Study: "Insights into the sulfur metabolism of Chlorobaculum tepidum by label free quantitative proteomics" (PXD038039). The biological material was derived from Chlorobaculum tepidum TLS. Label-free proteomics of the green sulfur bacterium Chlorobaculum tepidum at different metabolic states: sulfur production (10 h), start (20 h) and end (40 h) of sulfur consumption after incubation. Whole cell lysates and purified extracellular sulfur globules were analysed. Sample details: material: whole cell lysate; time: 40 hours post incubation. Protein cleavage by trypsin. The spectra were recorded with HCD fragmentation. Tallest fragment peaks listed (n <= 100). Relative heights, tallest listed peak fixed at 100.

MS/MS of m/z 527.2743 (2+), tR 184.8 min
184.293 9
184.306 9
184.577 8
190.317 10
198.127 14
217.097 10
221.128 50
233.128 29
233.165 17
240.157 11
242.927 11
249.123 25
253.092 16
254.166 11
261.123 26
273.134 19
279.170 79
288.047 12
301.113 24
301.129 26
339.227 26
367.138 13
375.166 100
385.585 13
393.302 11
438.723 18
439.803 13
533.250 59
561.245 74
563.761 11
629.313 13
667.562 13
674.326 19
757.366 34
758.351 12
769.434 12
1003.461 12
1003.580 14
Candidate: PYNWLTFI (prob. 98%)
Modifications: none
Elemental formula: C54H72N10O12
Calculated monoisotopic mass: 1052.5331 Da
Error: +0.9 ppm
Matched intensity: 62%
Protein match: Branched-chain-amino-acid aminotransferase (ilvE, Q8KC21)
Protein positions: 296-303
Ions assigned: 279.17 -> y2+; 261.12 -> b2+; 375.17 -> b3+; 561.25 -> b4+; 674.33 -> b5+; 757.37 -> b6-H2O+; 758.35 -> b6-NH3+; 233.13 -> a2+; 533.25 -> a4+; 221.13 -> TF-CO internal; 249.12 -> TF internal; 273.13 -> NW-CO internal; 301.13 -> NW internal